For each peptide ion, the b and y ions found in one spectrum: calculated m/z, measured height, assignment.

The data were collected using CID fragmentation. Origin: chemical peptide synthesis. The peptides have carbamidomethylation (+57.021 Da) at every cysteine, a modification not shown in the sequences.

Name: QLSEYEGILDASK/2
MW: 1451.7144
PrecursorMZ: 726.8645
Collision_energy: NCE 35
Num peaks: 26
234.145 7 y2
242.150 8 b2
305.182 13 y3
329.182 4 b3
352.203 1 y7^2+
420.209 43 y4
458.225 5 b4
498.256 3 y9^2+
533.293 82 y5
606.293 10 y11^2+
621.288 6 b5
646.377 14 y6
662.835 3 y12^2+
703.398 100 y7
750.330 5 b6
807.352 2 b7
832.441 71 y8
920.436 7 b8
995.504 75 y9
1033.520 9 b9
1124.547 21 y10
1148.547 5 b10
1211.579 79 y11
1219.584 4 b11
1306.616 3 b12
1324.663 3 y12

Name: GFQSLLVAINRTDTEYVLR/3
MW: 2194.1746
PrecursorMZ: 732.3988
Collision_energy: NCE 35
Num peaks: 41
205.097 1 b2
288.203 1 y2
333.156 3 b3
340.192 1 y5^2+
387.271 2 y3
390.716 1 y6^2+
420.188 3 b4
448.230 1 y7^2+
533.272 14 b5
550.335 6 y4
576.804 6 y9^2+
600.348 20 b11^2+
633.826 22 y10^2+
646.356 15 b6
650.872 9 b12^2+
679.377 3 y5
690.367 41 y11^2+
708.386 8 b13^2+
725.886 31 y12^2+
745.424 6 b7
758.910 3 b14^2+
775.420 56 y13^2+
780.425 7 y6
816.461 15 b8
823.431 9 b15^2+
831.962 100 y14^2+
888.504 15 y15^2+
895.452 7 y7
904.963 1 b16^2+
929.545 7 b9
932.020 39 y16^2+
954.497 4 b17^2+
996.500 33 y8
1011.039 3 b18^2+
1043.588 2 b10
1069.584 1 y18^2+
1199.690 1 b11
1266.644 1 y10
1300.737 1 b12
1415.764 1 b13
1645.854 1 b15

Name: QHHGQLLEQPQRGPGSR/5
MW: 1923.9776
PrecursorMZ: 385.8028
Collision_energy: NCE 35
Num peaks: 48
135.066 1 b3^3+
175.119 1 y1
202.095 1 b3^2+
208.616 1 y4^2+
230.606 1 b4^2+
234.454 1 b6^3+
237.127 1 y5^2+
253.140 1 y7^3+
262.151 1 y2
266.125 1 b2
272.149 1 b7^3+
285.491 67 y8^3+
294.635 1 b5^2+
315.163 7 b8^3+
315.178 7 y6^2+
319.172 1 y3
328.177 1 y9^3+
351.178 4 b6^2+
357.849 44 b9^3+
371.192 2 y10^3+
379.207 50 y7^2+
390.200 1 b10^3+
403.184 1 b3
407.720 12 b7^2+
408.886 1 y11^3+
416.225 1 y4
427.733 100 y8^2+
432.886 1 b11^3+
446.581 1 y12^3+
460.205 1 b4
472.241 34 b8^2+
489.267 1 y13^3+
491.762 2 y9^2+
503.927 1 b13^3+
508.274 1 y14^3+
536.270 13 b9^2+
536.278 13 b14^3+
553.961 1 y15^3+
555.285 1 b15^3+
556.284 1 y10^2+
584.296 1 b16^3+
584.797 1 b10^2+
588.264 1 b5
612.826 1 y11^2+
669.368 1 y12^2+
701.348 1 b6
814.432 1 b7
943.474 1 b8

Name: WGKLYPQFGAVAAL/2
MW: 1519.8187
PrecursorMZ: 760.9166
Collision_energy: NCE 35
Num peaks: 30
244.108 1 b2
274.176 2 y3
372.203 4 b3
373.245 4 y4
437.235 1 b7^2+
444.282 1 y5
485.287 8 b4
501.303 7 y6
539.279 1 b9^2+
574.798 3 b10^2+
624.332 8 b11^2+
648.350 100 b5
648.372 100 y7
659.851 22 b12^2+
667.877 1 y13^2+
695.369 53 b13^2+
745.403 2 b6
776.430 1 y8
873.462 95 b7
873.483 95 y9
1020.530 12 b8
1036.546 10 y10
1077.552 2 b9
1148.589 10 b10
1149.630 6 y11
1247.657 13 b11
1277.725 1 y12
1318.694 4 b12
1334.747 1 y13
1389.731 1 b13